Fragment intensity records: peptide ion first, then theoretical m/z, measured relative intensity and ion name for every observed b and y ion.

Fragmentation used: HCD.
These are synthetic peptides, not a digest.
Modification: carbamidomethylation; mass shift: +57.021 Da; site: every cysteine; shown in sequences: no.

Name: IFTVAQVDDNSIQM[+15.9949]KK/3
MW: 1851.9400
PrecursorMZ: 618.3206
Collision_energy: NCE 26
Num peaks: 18
147.11 2 y1
261.16 20 b2
362.21 6 b3
422.24 2 y3
432.73 2 y7 2+
547.76 1 y9 2+
550.30 1 y4
597.30 6 y10 2+
661.32 7 y11 2+
696.84 38 y12 2+
746.38 23 y13 2+
796.90 100 y14 2+
864.46 3 y7
870.44 28 y15 2+
979.49 2 y8
1094.51 6 y9
1193.58 4 y10
1321.64 1 y11

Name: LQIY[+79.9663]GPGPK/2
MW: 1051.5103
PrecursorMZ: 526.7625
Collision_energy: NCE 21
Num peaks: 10
242.15 71 b2
355.23 10 b3
398.24 1 y4
406.19 3 y7 2+
455.26 6 y5
470.22 20 y8 2+
598.26 3 b4
698.29 32 y6
811.38 100 y7
939.43 1 y8

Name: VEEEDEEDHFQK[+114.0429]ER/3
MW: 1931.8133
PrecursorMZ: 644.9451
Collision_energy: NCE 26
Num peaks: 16
175.12 1 y1
229.12 24 b2
358.16 3 b3
479.75 2 y6 2+
537.26 2 y7 2+
546.30 2 y3
601.78 3 y8 2+
666.30 5 y9 2+
674.36 2 y4
723.82 15 y10 2+
788.34 20 y11 2+
821.43 3 y5
852.86 100 y12 2+
917.38 39 y13 2+
958.49 2 y6
1073.51 1 y7

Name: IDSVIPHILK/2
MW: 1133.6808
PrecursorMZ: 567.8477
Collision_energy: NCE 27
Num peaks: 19
147.11 7 y1
229.12 37 b2
260.20 6 y2
316.15 16 b3
360.74 3 y6 2+
373.28 4 y3
415.22 22 b4
453.79 15 y8 2+
510.34 4 y4
511.31 8 y9 2+
528.30 5 b5
607.39 100 y5
720.48 42 y6
762.41 3 b7
819.55 11 y7
875.50 4 b8
906.58 54 y8
988.58 3 b9
1021.60 35 y9

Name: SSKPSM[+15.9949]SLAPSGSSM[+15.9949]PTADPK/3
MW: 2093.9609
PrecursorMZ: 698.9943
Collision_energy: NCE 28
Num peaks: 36
147.11 4 y1
175.07 2 b2
244.17 100 y2
303.17 3 b3
314.67 1 y6 2+
317.65 2 b6 2+
359.19 4 y3
361.16 9 b7 2+
417.70 5 b8 2+
430.23 4 y4
431.70 1 y8 2+
453.22 5 b9 2+
487.25 1 b5
503.73 1 y10 2+
531.28 2 y5
547.25 2 y11 2+
595.77 73 y12 2+
617.29 1 b13 2+
628.33 49 y6
631.29 12 y13 2+
634.29 6 b6
721.32 25 b7
775.37 9 y7
834.40 18 b8
862.40 10 y8
905.44 60 b9
926.41 3 b19 2+
949.43 7 y9
1006.45 14 y10
1089.52 3 b11
1093.48 15 y11
1146.55 2 b12
1190.54 43 y12
1233.58 2 b13
1261.57 4 y13
1467.65 3 b15

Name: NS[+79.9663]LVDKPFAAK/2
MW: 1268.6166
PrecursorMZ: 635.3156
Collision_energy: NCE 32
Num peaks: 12
147.11 45 y1
218.15 28 y2
282.05 7 b2
289.19 22 y3
436.26 7 y4
438.25 12 y8 2+
494.79 9 y9 2+
533.31 68 y5
661.40 41 y6
776.43 92 y7
875.50 100 y8
988.58 10 y9

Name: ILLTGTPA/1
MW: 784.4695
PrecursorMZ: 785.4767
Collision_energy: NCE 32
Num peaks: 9
187.11 100 y2
227.18 78 b2
288.16 14 y3
340.26 20 b3
441.31 7 b4
446.22 4 y5
498.33 7 b5
559.31 4 y6
599.38 10 b6

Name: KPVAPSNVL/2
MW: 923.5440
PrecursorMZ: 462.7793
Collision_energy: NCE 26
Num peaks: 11
132.10 19 y1
226.15 2 b2
231.17 6 y2
325.22 5 b3
347.70 6 b7 2+
396.26 11 b4
397.23 7 b8 2+
529.30 3 y5
580.35 5 b6
694.39 100 b7
793.46 36 b8

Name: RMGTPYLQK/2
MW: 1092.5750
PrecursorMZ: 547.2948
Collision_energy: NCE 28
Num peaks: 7
147.11 67 y1
275.17 22 y2
388.26 11 y3
446.22 22 b4
706.33 89 b6
819.42 100 b7
947.48 56 b8

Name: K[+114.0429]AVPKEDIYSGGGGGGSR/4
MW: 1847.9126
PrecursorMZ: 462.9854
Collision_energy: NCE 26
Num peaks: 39
160.09 3 y3 2+
175.12 4 y1
188.60 25 y4 2+
217.11 50 y5 2+
245.62 48 y6 2+
262.15 13 y2
274.13 29 y7 2+
302.64 15 y8 2+
314.18 23 b2
319.17 62 y3
346.16 13 y9 2+
376.19 100 y4
384.22 2 b6 2+
413.25 97 b3
415.89 7 b10 3+
427.69 4 y10 2+
433.22 92 y5
434.89 3 b11 3+
441.74 23 b7 2+
453.90 8 b12 3+
472.91 5 b13 3+
490.24 66 y6
491.92 2 b14 3+
498.28 63 b8 2+
510.30 2 b4
547.26 48 y7
579.81 26 b9 2+
604.28 54 y8
623.33 13 b10 2+
651.84 23 b11 2+
680.35 20 b12 2+
691.31 39 y9
708.86 11 b13 2+
718.84 4 y15 2+
737.37 5 b14 2+
767.44 3 b6
882.47 8 b7
995.55 10 b8
1158.62 2 b9

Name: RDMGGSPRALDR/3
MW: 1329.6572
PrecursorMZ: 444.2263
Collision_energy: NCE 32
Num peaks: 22
175.12 96 y1
230.60 3 b4 2+
259.11 1 b5 2+
272.14 16 b2
290.15 7 y2
302.63 2 b6 2+
364.21 11 y6 2+
403.18 5 b3
403.23 11 y3
407.73 1 y7 2+
429.21 18 b8 2+
436.24 3 y8 2+
460.20 8 b4
464.75 13 y9 2+
474.27 37 y4
517.22 31 b5
521.27 13 b10 2+
530.27 55 y10 2+
578.78 100 b11 2+
587.79 69 y11 2+
604.25 35 b6
701.30 2 b7

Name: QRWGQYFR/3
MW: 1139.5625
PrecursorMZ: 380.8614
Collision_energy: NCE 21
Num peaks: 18
161.60 2 y2 2+
175.12 17 y1
243.13 10 y3 2+
264.64 7 b4 2+
285.17 7 b2
307.16 2 y4 2+
322.19 73 y2
328.67 8 b5 2+
410.20 1 b6 2+
428.71 2 y6 2+
471.25 3 b3
485.25 100 y3
506.76 23 y7 2+
528.27 44 b4
613.31 9 y4
656.33 12 b5
670.33 6 y5
856.41 4 y6

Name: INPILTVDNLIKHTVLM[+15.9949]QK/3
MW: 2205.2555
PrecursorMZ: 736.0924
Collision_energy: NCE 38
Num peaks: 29
138.09 2 y2 2+
147.11 16 y1
228.13 100 b2
275.17 22 y2
325.19 36 b3
422.21 37 y3
436.74 2 y7 2+
438.27 12 b4
500.78 3 y8 2+
535.29 28 y4
551.36 2 b5
613.87 3 y10 2+
634.36 13 y5
670.89 19 y11 2+
728.40 19 y12 2+
735.41 33 y6
736.44 83 b13 2+
777.94 17 y13 2+
828.46 39 y14 2+
836.49 2 b15 2+
866.50 11 b8
872.47 43 y7
885.00 56 y15 2+
941.55 9 y16 2+
990.07 10 y17 2+
1000.56 32 y8
1113.64 18 y9
1226.73 9 y10
1340.77 3 y11

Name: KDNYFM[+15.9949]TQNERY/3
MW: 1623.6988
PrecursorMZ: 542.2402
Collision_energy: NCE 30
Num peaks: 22
182.08 11 y1
244.13 5 b2
334.66 10 b5 2+
338.18 12 y2
355.17 3 y5 2+
358.17 6 b3
405.69 4 y6 2+
408.17 16 b6 2+
458.70 10 b7 2+
467.22 20 y3
479.21 3 y7 2+
521.24 54 b4
552.74 2 y8 2+
581.27 100 y4
634.27 2 y9 2+
668.30 55 b5
709.33 35 y5
722.32 3 b11 2+
810.37 47 y6
815.34 12 b6
916.39 4 b7
957.41 4 y7